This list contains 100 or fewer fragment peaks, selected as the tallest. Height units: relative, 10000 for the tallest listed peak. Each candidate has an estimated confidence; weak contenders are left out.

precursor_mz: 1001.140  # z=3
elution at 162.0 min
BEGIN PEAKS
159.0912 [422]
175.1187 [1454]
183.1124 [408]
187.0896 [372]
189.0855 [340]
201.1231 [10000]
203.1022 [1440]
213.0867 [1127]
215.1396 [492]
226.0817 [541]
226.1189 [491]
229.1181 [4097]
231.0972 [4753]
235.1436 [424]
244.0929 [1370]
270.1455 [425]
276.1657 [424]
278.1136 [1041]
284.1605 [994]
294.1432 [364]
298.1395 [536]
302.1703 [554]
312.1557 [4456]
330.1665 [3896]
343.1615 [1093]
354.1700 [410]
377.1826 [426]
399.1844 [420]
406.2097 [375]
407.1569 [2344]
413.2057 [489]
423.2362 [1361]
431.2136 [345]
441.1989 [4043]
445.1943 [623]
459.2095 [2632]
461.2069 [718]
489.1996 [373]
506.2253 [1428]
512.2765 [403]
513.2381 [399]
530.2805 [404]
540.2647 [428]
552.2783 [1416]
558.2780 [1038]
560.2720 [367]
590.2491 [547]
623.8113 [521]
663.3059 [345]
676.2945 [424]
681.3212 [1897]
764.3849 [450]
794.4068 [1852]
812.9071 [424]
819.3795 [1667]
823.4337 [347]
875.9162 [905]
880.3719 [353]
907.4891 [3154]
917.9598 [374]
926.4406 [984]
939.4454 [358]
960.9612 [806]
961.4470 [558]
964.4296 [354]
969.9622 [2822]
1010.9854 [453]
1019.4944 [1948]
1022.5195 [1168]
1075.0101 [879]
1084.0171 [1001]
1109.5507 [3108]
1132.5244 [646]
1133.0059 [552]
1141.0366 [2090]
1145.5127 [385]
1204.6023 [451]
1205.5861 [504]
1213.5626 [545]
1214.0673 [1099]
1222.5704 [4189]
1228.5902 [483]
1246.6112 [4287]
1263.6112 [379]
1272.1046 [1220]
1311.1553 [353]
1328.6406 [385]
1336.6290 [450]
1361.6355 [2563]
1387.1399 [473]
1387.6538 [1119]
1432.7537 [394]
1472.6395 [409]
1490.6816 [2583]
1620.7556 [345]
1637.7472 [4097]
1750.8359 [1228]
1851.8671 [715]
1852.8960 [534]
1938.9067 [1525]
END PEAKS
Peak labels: 175.1187 y1 +R; 276.1657 y2 +T; 423.2362 y3 +F; 552.2783 y4 +E; 681.3212 y5 +E; 794.4068 y6 +L; 907.4891 y7 +L; 1022.5195 y8 +D; 1109.5507 y9 +S; 1246.6112 y10 +H; 623.8113 y10++; 1361.6355 y11 +D; 1490.6816 y12 +E; 1637.7472 y13 +F; 819.3795 y13++; 1750.8359 y14 +L; 875.9162 y14++; 1851.8671 y15 +T; 926.4406 y15++; 1938.9067 y16 +S; 969.9622 y16++; 1019.4944 y17++ +V; 1084.0171 y18++ +E; 1141.0366 y19++ +N; 1222.5704 y20++ +Y; 1272.1046 y21++ +V; 1336.6290 y22++ +E; 1387.1399 y23++ +T; 229.1181 b2 +DI; 330.1665 b3 +T; 459.2095 b4 +E; 558.2780 b5 +V; 964.4296 b8 +YNE; 406.2097 y3-NH3; 663.3059 y5-H2O; 1228.5902 y10-H2O; 960.9612 y16-H2O++; 961.4470 y16-NH3++; 1010.9854 y17-NH3++; 1075.0101 y18-H2O++; 1213.5626 y20-H2O++; 1214.0673 y20-NH3++; 312.1557 b3-H2O; 441.1989 b4-H2O; 540.2647 b5-H2O; 1132.5244 b10-H2O; 201.1231 a2; 302.1703 a3; 431.2136 a4; 530.2805 a5; 189.0855 int. ST; 203.1022 int. TE-CO; 213.0867 int. TE-H2O; 215.1396 int. IT; 226.0817 int. NE-H2O; 231.0972 int. TE; 244.0929 int. NE; 278.1136 int. YN; 343.1615 int. NEV; 377.1826 int. VYN; 407.1569 int. YNE; 506.2253 int. EVYN
Peptide: DITEVYNEVSTLFEDHSDLLEEFTR
ID confidence: 99%
Alternatives: none close
PTMs: none; Calculated monoisotopic mass: 3000.3876 Da; Measured neutral mass: 3000.398 Da; Order not fixed by the main ion series: D1-I2

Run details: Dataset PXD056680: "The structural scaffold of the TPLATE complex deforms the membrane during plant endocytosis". Derived from Arabidopsis thaliana. Protease: trypsin.